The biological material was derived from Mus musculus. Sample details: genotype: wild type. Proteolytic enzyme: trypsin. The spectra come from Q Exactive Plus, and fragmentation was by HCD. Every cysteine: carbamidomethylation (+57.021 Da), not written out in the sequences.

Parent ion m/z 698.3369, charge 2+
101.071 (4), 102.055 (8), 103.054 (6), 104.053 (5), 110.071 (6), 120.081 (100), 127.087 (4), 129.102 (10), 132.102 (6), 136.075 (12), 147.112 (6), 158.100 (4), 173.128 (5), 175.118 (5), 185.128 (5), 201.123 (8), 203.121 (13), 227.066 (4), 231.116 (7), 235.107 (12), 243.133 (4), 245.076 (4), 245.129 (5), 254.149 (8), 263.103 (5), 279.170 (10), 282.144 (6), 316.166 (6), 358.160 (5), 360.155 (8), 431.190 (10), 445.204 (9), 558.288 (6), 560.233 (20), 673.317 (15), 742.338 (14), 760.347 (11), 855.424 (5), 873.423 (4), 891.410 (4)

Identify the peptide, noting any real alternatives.
- DPFAELSLEDFL | 99%

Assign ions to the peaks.
132.102 -> y1 +L, 279.170 -> y2 +F, 360.155 -> b3 +DPF, 431.190 -> b4 +A, 560.233 -> b5 +E, 673.317 -> b6 +L, 760.347 -> b7 +S, 873.423 -> b8 +L, 742.338 -> b7-H2O, 855.424 -> b8-H2O, 173.128 -> internal LS-CO, 201.123 -> internal LS, 227.066 -> internal ED-H2O, 235.107 -> internal DF-CO, 243.133 -> internal EL, 245.076 -> internal ED, 245.129 -> internal PF, 263.103 -> internal DF, 316.166 -> internal PFA, 358.160 -> internal LED, 445.204 -> internal PFAE, 558.288 -> internal PFAEL, 102.055 -> E immonium, 120.081 -> F immonium

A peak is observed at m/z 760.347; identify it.
m/z 760.347: b7, the first 7 residues (DPFAELS), charge 1+.